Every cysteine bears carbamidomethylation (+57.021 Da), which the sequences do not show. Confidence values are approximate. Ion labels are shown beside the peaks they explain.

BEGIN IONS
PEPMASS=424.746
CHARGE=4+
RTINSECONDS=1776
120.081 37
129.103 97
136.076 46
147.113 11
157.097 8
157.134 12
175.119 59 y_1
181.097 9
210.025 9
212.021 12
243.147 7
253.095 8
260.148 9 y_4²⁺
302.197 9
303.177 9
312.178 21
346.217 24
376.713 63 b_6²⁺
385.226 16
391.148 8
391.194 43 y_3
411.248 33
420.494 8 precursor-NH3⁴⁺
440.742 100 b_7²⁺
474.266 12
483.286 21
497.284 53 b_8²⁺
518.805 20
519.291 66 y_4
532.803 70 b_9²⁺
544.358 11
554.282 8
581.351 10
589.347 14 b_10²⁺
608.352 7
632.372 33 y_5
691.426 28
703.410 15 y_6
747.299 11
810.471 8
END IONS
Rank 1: RRLNPDQLAIKTDR
Estimated confidence: 0.99
Mods: none
Calculated mass: 1694.9540 Da
Share of listed intensity explained: 51%
Cleavages seen: 7 of 13
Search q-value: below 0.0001
Protein match: Ribosomal protein L35, isoform CRA_b (Esi_0026_0025, D8LJI2)
Protein positions: 93-106
Species: Ectocarpus siliculosus
Order not shown by the fragments: R1-D6, T12-D13

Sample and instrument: organism=Ectocarpus siliculosus. Sample conditions: strain: Ec32; material: histones from isolated nuclei; extract: acid-extracted histones, SDS-PAGE gel band, protease digest. The digest was prepared with trypsin. Instrument used: Q Exactive HF-X. Fragmentation used: HCD.